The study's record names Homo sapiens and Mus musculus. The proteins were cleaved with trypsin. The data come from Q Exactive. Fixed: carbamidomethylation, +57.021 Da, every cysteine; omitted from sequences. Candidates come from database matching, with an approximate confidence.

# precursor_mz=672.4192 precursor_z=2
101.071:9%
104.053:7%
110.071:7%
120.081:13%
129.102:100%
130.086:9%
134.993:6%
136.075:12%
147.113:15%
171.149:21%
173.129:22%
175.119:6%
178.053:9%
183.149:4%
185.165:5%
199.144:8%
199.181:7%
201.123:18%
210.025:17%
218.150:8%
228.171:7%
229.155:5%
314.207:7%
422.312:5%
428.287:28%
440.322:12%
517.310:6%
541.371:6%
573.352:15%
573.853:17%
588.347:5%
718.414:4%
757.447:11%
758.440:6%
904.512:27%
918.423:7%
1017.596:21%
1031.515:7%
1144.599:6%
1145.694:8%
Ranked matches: {"VVKLFSELPLAK": 0.99}
Chemical formula: C65H110N14O16; Calculated mass: 1342.8224 Da; Intensity explained: 69%; Protein: Small ribosomal subunit protein mS33 (MRPS33, Q9Y291); Residues: 33-44; Taxon: Homo sapiens; Order not fixed by the main ion series: S6-E7, P9-L10
Matched peaks: y1 = 147.113, y2 = 218.150, y4 = 428.287, y5 = 541.371, y7 = 757.447, y8 = 904.512, y9 = 1017.596, y10 = 1145.694, y10 2+ = 573.352, b2 = 199.144, b4 = 440.322, y1-H2O = 129.102, y1-NH3 = 130.086, y2-NH3 = 201.123, y3-NH3 = 314.207, b4-H2O = 422.312, a2 = 171.149, int VK = 228.171, Imm-F = 120.081, y10 2+ M+1 = 573.853